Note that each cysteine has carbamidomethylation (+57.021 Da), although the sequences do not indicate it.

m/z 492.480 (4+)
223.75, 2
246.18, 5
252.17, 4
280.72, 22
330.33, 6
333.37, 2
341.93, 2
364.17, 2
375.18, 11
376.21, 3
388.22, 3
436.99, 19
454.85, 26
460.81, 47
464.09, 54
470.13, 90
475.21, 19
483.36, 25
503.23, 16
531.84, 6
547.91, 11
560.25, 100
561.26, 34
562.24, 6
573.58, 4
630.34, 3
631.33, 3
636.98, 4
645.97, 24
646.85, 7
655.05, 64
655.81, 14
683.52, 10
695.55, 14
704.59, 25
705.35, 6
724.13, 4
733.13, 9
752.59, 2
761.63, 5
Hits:
- WDEEFEIELEGSQSLR, fairly confident
Modified residues: none; Chemical formula: C86H127N21O32; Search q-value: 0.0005; Protein: Active breakpoint cluster region-related protein (ABR, Q12979); Residues: 551-566; Measured neutral mass: 1965.891 Da
Matched peaks:
560.25: b4
561.26: b4 isotope
704.59: y12^2
280.72: b4^2
475.21: b7^2
503.23: y4
695.55: y12-18^2
375.18: y3
733.13: b12^2
252.17: y4^2
630.34: y6-17
376.21: y3 isotope

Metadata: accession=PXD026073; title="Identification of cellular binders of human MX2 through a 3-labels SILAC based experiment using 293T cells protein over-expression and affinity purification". The biological source of the sample is Homo sapiens. The sample: strain: 293T; material: cell lysate; extract: streptavidin affinity purification. Protease used: trypsin. Data were collected on LTQ Orbitrap Velos. Fragment masses are of low resolution, good to about 0.5 m/z.